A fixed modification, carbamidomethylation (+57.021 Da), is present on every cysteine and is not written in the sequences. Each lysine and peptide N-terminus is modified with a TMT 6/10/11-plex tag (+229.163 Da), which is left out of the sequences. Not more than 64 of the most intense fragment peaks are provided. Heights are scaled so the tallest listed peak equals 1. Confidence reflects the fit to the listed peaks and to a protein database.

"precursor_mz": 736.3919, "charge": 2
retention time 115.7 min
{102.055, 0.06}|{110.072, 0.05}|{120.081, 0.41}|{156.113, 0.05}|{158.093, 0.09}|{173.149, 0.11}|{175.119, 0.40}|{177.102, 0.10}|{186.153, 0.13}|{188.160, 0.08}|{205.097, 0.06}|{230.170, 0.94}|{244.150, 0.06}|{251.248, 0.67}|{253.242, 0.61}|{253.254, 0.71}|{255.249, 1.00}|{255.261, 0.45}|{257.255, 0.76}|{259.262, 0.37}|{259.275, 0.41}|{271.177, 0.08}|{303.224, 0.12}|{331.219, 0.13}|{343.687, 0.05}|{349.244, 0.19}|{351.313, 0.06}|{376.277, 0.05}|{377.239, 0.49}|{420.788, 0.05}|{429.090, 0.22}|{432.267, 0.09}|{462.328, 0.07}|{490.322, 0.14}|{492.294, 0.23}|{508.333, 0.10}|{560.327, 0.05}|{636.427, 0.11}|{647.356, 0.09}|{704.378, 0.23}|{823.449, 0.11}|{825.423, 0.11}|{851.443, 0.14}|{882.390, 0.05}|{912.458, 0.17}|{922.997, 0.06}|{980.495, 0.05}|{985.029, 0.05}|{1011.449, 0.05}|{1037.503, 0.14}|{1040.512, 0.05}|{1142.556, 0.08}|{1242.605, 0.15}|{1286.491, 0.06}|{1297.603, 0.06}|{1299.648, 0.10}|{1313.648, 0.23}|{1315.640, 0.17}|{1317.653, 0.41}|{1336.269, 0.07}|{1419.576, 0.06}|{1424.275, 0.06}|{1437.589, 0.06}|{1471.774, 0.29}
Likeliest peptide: TTQSGFEGFLR
ID confidence: 0.99
Modified residues: only the fixed ones
Calculated mass: 1470.7670 Da
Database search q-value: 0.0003
Precursor neutral mass: 1470.769 Da
Residues whose order the peaks leave open: F9-L10
Ion assignments: 102.06 immonium E, 120.08 immonium F, 158.09 y1-NH3, 175.12 y1, 230.17 whole tag, 271.18 y2-NH3, 303.22 a1, 331.22 b1, 432.27 b2, 492.29 y4, 560.33 b3, 647.36 b4, 704.38 b5, 823.45 a6, 825.42 y7, 851.44 b6, 912.46 y8, 980.50 b7, 1037.50 b8, 1040.51 y9, 1471.77 parent

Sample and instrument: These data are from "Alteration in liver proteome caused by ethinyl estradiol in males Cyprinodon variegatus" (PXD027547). The sample is from Cyprinodon variegatus. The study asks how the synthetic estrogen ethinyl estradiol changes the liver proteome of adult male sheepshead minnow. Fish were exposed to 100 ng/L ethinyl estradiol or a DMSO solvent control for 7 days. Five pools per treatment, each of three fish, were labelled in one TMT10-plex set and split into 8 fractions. Sample details: run type: fraction series; material: liver; sex: male; TMT mix: 5 ethinyl estradiol 100 ng/L pools and 5 solvent control (DMSO) pools; time: 7 days exposure. The proteins were cleaved with trypsin. Data were collected on LTQ Orbitrap Elite.